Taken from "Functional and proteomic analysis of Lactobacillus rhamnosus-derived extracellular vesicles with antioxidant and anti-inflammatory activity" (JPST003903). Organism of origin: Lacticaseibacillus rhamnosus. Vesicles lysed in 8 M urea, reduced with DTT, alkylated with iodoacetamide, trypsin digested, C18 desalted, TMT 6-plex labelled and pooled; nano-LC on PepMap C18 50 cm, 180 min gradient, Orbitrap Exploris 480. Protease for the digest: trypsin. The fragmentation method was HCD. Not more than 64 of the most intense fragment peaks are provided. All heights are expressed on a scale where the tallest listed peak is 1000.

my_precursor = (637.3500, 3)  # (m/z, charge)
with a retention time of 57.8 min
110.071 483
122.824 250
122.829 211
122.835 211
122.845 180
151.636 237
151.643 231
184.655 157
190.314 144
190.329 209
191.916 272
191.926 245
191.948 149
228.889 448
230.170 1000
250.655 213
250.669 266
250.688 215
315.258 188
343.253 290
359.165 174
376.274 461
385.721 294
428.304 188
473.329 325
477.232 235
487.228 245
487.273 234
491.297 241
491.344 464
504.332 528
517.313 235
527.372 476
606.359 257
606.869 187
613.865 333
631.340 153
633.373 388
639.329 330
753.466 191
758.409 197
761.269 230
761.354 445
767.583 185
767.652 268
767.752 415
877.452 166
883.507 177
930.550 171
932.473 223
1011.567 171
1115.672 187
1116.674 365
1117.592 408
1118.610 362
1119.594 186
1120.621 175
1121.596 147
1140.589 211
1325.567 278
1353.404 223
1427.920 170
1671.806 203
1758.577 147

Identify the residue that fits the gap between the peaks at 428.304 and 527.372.
Here the gap is 99.068, a match for valine (V) with its residue mass of 99.068.

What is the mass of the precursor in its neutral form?
Using (m/z − 1.00728) × 3, the mass is 1909.028 Da.

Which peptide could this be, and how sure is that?
#1 [TMT6plex]-VVVPEEEEHEQK[TMT6plex] | confident, 99%

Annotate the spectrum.
y1 = 376.274, y2 = 504.332, y3 = 633.373, y4 2+ = 385.721, b2 = 428.304, b3 = 527.372, b5 = 753.466, b8 = 1140.589, b9 2+ = 639.329, precursor-H2O 3+ = 631.340, H immonium = 110.071, tag ion = 230.170

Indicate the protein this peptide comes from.
Transcription termination/antitermination protein NusG (nusG, A0A0D6U5L6), residues 45 to 56.

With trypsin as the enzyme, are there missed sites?
No.

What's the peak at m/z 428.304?
The annotation at m/z 428.304 is b2, which stands for the first 2 residues (VV), charge 1+.

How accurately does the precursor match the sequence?
Compared with the calculated m/z (637.3472), the error amounts to +4.4 ppm.